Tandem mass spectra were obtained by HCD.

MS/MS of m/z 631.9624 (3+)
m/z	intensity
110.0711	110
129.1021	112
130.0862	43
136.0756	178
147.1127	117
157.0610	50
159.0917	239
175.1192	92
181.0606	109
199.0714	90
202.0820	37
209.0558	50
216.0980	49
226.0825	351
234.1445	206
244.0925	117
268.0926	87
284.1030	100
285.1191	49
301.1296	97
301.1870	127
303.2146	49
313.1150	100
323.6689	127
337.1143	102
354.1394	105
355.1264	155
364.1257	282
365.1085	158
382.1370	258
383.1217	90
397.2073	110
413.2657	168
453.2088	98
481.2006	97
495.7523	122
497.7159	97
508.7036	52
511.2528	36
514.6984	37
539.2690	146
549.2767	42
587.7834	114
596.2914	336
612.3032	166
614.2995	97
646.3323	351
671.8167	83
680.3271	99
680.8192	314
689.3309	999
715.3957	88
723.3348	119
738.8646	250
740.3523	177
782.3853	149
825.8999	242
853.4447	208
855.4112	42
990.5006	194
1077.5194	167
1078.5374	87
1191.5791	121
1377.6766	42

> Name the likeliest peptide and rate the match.
* ENSSVWNSHLQTNYSK (prob. 99%)

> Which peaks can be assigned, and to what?
110.0711 -> Imm-H, 129.1021 -> y1-H2O, 130.0862 -> y1-NH3, 136.0756 -> Imm-Y, 147.1127 -> y1, 159.0917 -> Imm-W, 202.0820 -> internal NS, 216.0980 -> a2, 226.0825 -> b2-H2O, 234.1445 -> y2, 244.0925 -> b2, 301.1296 -> internal WN, 313.1150 -> b3-H2O, 397.2073 -> y3, 495.7523 -> y8^2, 511.2528 -> y4, 539.2690 -> y9^2, 587.7834 -> y10-NH3^2, 596.2914 -> y10^2, 612.3032 -> y5, 680.3271 -> y11-H2O^2, 680.8192 -> y11-NH3^2, 689.3309 -> y11^2, 723.3348 -> y6-NH3, 738.8646 -> y12^2, 740.3523 -> y6, 782.3853 -> y13^2, 825.8999 -> y14^2, 853.4447 -> y7, 990.5006 -> y8, 1077.5194 -> y9, 1191.5791 -> y10, 1377.6766 -> y11